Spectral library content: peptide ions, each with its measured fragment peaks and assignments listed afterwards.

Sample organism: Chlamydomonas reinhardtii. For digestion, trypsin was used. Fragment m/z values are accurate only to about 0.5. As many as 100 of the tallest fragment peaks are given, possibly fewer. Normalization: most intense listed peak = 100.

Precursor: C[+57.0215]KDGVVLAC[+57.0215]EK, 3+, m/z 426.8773
<pre>
185.1 <4%>
254.1 <13%> y4 2+
258.2 <4%>
266.6 <12%>
272.1 <5%>
280.6 <8%>
307.6 <4%>
310.7 <49%> y5 2+
311.6 <4%>
316.2 <40%>
317.2 <7%>
329.2 <7%>
330.2 <53%> b6 2+
333.2 <7%>
342.2 <27%>
346.2 <5%>
347.2 <15%>
348.2 <5%>
354.5 <5%>
360.3 <37%> y6 2+
361.2 <6%>
363.4 <8%>
364.5 <9%>
365.8 <7%>
367.0 <5%>
372.8 <17%>
377.8 <10%> b7-H2O 2+
378.9 <6%>
383.0 <4%>
384.1 <5%>
385.0 <4%>
386.8 <59%> b7 2+
387.8 <9%>
390.6 <15%>
391.7 <5%>
392.9 <5%>
393.6 <5%>
394.3 <8%>
395.4 <7%>
396.4 <8%>
397.3 <4%>
399.8 <21%>
401.0 <5%>
401.8 <5%>
402.8 <7%>
405.0 <5%>
405.9 <15%>
406.8 <17%>
408.4 <32%>
409.2 <17%>
410.2 <6%>
412.0 <18%>
412.7 <16%>
413.6 <7%>
414.3 <43%>
415.2 <18%>
416.2 <8%>
417.4 <56%>
418.3 <30%>
419.1 <4%>
420.2 <100%>
421.4 <4%>
436.2 <14%> y3
437.3 <4%> y3 M+1
443.8 <11%>
465.2 <6%>
471.5 <5%>
472.9 <5%>
487.4 <42%>
488.1 <10%>
494.4 <4%>
506.3 <4%>
507.2 <49%> y4
508.2 <15%> y4 M+1
509.5 <9%>
510.4 <4%>
520.3 <46%>
521.2 <10%>
522.2 <5%>
523.2 <4%>
525.8 <4%>
529.4 <21%>
530.5 <6%>
533.5 <6%>
534.4 <5%>
538.3 <14%>
547.9 <4%>
548.9 <7%>
560.2 <32%> b5 or y10 2+
561.1 <9%>
565.4 <4%>
566.6 <5%>
580.2 <15%>
620.3 <51%> y5
621.3 <18%> y5 M+1
622.3 <6%>
659.2 <32%> b6
660.2 <13%> b6 M+1
693.4 <12%>
719.4 <6%> y6
</pre>
Assignment confidence: 95%